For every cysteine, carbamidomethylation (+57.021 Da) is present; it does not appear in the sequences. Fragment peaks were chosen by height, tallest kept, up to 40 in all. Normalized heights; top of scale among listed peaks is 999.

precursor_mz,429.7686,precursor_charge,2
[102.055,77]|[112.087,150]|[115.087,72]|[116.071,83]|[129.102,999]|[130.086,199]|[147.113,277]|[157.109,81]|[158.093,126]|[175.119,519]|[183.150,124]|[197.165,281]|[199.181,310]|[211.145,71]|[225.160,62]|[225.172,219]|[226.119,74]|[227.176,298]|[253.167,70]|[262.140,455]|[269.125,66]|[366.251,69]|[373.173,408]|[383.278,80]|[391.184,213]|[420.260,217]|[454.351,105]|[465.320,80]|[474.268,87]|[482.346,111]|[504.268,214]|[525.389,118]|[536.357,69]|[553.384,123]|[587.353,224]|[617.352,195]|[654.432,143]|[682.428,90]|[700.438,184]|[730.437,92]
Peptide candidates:
1. KIIIEDK [firm, 99%]
Molecular formula: C39H71N9O12
Explained intensity: 43%
Cleavages seen: 6 of 6
From protein: DNA-directed RNA polymerase subunit beta (rpoB, Q8RHI6)
Peak assignments: {"y1 +K": 147.113, "y2 +D": 262.140, "y3 +E": 391.184, "y4 +I": 504.268, "y5 +I": 617.352, "y6 +I": 730.437, "y1-18": 129.102, "y1-17": 130.086, "y3-18": 373.173, "b2-17": 225.160, "Imm-E": 102.055}
Apparently also in the isolation window: RILVAER/2 at m/z 428.77, with y1 175.119, b3 383.278, y4 474.268, b4 482.346, b5 553.384, y5 587.353, b6 682.428, y6 700.438

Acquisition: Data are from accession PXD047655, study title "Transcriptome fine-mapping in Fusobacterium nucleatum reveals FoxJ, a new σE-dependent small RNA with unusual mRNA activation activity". The analysed material came from Fusobacterium nucleatum subsp. nucleatum ATCC 23726. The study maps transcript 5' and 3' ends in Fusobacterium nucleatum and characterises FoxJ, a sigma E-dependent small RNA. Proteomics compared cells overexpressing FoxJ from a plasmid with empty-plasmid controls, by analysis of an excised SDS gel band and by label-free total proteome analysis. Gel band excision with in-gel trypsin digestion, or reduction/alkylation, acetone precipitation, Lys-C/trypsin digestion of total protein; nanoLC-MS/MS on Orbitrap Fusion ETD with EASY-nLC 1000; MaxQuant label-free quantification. Sample details: strain: ATCC 23726; material: cells; genome: NZ_CP028109.1. Digestion: trypsin. The spectra come from Orbitrap Fusion, and fragmentation was by HCD.